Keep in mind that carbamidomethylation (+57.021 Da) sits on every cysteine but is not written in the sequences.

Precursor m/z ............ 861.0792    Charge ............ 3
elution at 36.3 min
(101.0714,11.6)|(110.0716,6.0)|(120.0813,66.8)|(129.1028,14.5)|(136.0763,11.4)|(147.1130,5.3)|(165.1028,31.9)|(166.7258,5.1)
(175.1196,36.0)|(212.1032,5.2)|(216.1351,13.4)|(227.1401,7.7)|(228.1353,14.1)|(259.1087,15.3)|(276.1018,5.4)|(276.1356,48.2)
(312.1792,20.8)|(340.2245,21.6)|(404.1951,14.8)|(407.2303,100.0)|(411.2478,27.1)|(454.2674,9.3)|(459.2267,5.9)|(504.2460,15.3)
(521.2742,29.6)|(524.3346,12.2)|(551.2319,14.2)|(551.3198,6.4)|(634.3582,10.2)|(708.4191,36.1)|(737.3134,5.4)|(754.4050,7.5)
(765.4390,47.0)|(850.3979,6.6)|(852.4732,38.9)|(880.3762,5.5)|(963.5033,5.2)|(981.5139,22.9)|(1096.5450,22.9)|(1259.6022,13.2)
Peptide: FQQM(ox)WISKQEYDESGPSIVHR
Certainty: confident, 99%
Formula: C114H169N31O36S
Calculated monoisotopic mass: 2580.2067 Da
Precursor mass error: +3.5 ppm
Residues the ladder does not order: F1-Q2, S7-E10, P16-S17
Assigned peaks: imm. F (120.08) | b2 (276.14) | y7 (765.44) | y8 (852.47) | y6 (708.42) | y1 (175.12) | y3 (411.25) | y10 (1096.55) | y9 (981.51) | y2 (312.18) | b2-NH3 (259.11) | b3 (404.20) | b4 (551.23) | internal SK (216.14) | y11 (1259.60) | y4 (524.33) | imm. Q (101.07) | imm. Y (136.08) | b6 (850.40) | imm. H (110.07) | internal QM(ox) (276.10) | b5 (737.31) | y9-H2O (963.50)

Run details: organism=Homo sapiens. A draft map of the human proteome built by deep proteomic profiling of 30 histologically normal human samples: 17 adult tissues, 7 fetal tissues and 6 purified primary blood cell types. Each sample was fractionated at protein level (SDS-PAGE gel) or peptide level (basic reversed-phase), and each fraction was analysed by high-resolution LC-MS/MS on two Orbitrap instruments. Experimental condition: clinical group: histologically normal; time: adult; material: B cells; extract: basic reversed-phase peptide fractionation; method: basic reversed-phase fractionation, LTQ Orbitrap Velos; fraction: 24. MS2 fragmentation method: HCD.